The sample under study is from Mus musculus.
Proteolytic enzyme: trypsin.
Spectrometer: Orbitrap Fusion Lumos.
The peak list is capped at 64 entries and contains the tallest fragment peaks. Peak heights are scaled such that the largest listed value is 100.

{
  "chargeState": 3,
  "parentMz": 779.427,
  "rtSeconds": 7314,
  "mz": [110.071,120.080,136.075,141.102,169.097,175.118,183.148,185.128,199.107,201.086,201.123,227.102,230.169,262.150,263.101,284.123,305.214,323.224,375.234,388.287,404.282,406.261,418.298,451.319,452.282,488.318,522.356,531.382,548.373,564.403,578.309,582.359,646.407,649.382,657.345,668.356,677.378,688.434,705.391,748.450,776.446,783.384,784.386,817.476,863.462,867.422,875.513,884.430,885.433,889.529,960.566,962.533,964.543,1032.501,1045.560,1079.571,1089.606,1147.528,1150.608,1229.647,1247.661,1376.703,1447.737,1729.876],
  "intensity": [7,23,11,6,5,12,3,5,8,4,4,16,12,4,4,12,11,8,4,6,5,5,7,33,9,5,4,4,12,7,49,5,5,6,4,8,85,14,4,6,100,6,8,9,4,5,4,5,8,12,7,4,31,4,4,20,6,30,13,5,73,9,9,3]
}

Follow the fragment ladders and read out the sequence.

Precursor m/z = 779.427, charge = 3+, neutral mass = 2335.259 Da.

Reading from the C-terminal end, the y series starts at water plus a proton (19.018):
y1 175.118: +156.100 = R
y2 262.150: +87.032 = S
y3 375.234: +113.084 = L/I
y4 488.318: +113.084 = L/I
y6 688.434: +200.116 = a gap that may be L/I + S, or T + V (this step gives no order)
y7 817.476: +129.042 = E
y8 964.543: +147.067 = F
y9 1079.571: +115.028 = D
y10 1150.608: +71.037 = A
y11 1247.661: +97.053 = P
y12 1376.703: +129.042 = E
y13 1447.737: +71.034 = A
End of the y ladder to MH+: 888.53 = an unresolved gap

b series, N-terminal end first, starting from the mass of a proton (1.007):
b1 406.261: +405.254 = T with the terminal +304.21
b3 578.309: +172.048 = a gap that may be D + G (this step gives no order)
b4 677.378: +99.069 = V
b5 776.446: +99.068 = V
b6 889.529: +113.083 = L/I
b7 960.566: +71.037 = A
b8 1089.606: +129.040 = E

Together the steps give [TMTpro]-T[172.048]VVLAEPADFE[200.116]LLSR, with each open stretch written as its mass. Leu and Ile weigh the same, so both are written L.

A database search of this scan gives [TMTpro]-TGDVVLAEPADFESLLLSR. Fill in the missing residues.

172.048: GD, 172.048 by calculation
200.116: SL, 200.116 by calculation
Total: 2335.260 Da calculated, 2335.259 Da from the precursor.

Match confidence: near certain, 99%
Identified fragments:
* 120.080 = immonium F
* 141.102 = int(PA-CO)
* 169.097 = int(PA)
* 175.118 = y1
* 185.128 = int(LA)
* 199.107 = int(EP-CO)
* 201.086 = int(AE)
* 201.123 = int(SL)
* 227.102 = int(EP)
* 262.150 = y2
* 263.101 = int(DF)
* 284.123 = int(PAD)
* 305.214 = whole tag
* 375.234 = y3
* 406.261 = b1
* 488.318 = y4
* 578.309 = b3
* 649.382 = a4
* 677.378 = b4
* 688.434 = y6
* 748.450 = a5
* 776.446 = b5
* 817.476 = y7
* 889.529 = b6
* 960.566 = b7
* 964.543 = y8
* 1079.571 = y9
* 1089.606 = b8
* 1150.608 = y10
* 1229.647 = y11-H2O
* 1247.661 = y11
* 1376.703 = y12
* 1447.737 = y13